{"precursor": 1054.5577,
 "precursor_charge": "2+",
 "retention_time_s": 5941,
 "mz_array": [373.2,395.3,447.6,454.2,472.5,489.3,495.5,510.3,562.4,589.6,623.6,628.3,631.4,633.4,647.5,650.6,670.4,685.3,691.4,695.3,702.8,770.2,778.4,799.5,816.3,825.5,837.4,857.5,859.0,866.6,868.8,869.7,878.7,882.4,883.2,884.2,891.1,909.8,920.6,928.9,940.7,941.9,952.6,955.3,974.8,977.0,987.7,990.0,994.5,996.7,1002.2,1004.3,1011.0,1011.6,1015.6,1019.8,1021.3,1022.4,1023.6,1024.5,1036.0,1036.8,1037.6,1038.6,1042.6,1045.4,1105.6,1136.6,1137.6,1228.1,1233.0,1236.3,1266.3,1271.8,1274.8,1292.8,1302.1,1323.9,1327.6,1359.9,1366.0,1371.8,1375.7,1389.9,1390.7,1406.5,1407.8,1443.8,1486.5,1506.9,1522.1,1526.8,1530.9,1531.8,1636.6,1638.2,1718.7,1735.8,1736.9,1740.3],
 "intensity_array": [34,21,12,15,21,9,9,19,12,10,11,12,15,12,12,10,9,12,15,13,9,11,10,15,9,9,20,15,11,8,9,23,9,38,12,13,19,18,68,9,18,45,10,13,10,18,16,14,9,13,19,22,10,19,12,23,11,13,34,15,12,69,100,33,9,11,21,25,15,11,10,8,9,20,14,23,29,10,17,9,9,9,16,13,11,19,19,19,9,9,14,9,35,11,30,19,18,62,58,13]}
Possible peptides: {"INVEFVNGVIADHIDVPEK": 0.99}
Theoretical neutral mass: 2107.0950 Da
Precursor error: +2.8 ppm
Explained intensity: 23%
Bond coverage: 7 of 18
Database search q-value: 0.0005
From protein: Vacuolar protein sorting-associated protein IST1 (IST1, P53843)
Protein's organism: Saccharomyces cerevisiae
Measured neutral mass: 2107.101 Da
Ion assignments:
1735.8: b16
1736.9: b16 isotope
1023.6: y9
373.2: y3
1636.6: b15
1136.6: y10
1292.8: y12
472.5: y4
1271.8: b12
837.4: y7
454.2: y4-H2O
1137.6: y10 isotope
799.5: b7-NH3
1024.5: y9 isotope
685.3: b6-NH3
952.6: y8
816.3: b7

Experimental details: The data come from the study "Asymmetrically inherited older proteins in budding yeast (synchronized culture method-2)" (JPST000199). The sample was prepared from Saccharomyces cerevisiae. Experimental condition: run type: fraction series; material: daughter cells; time: one synchronized cell cycle from virgin G1 cells; fraction: 4. Protease used: trypsin. Mass spectrometer: LTQ Orbitrap. Fragment tolerance: 0.5 m/z.